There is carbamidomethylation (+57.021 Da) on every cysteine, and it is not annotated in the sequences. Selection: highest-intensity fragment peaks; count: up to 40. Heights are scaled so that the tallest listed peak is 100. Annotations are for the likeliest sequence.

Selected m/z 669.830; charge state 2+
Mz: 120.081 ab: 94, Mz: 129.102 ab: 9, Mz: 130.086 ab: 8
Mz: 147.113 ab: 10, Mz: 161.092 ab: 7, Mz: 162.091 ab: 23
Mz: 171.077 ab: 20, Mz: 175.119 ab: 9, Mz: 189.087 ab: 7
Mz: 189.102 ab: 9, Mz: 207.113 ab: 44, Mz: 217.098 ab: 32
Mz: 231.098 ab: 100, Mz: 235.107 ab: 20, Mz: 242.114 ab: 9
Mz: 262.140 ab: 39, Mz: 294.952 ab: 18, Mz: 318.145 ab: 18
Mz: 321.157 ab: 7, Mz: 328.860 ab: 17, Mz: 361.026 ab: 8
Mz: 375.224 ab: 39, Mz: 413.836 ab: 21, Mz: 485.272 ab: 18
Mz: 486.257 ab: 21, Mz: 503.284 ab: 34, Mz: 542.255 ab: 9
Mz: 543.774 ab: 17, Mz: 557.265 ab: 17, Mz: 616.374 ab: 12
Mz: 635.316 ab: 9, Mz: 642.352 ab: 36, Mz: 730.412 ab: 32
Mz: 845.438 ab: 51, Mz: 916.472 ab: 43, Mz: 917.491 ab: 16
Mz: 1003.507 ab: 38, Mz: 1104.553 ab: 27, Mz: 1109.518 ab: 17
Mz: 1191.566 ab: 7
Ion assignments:
- y1 +K, 147.113
- y2 +D, 262.140
- y3 +I, 375.224
- y4 +Q, 503.284
- y5 +I, 616.374
- y6 +N, 730.412
- y7 +N(deam), 845.438
- y8 +A, 916.472
- y9 +S, 1003.507
- y10 +T, 1104.553
- b2 +FS, 235.107
- y1-H2O, 129.102
- y1-NH3, 130.086
- y4-H2O, 485.272
- y4-NH3, 486.257
- y10-H2O^2+, 543.774
- b2-H2O, 217.098
- b3-H2O, 318.145
- a2, 207.113
- ST-CO internal, 161.092
- ST-H2O internal, 171.077
- ST internal, 189.087
- immonium F, 120.081
Peptide matches:
- FSTSAN(deam)NIQIDK - 95%
Modified residues: deamidation on N6
Explained intensity: 66%
Bond coverage: 10 of 11
Species: Homo sapiens
Observed mass: 1337.645 Da

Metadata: Source species: Homo sapiens. The peptide ions were fragmented by HCD.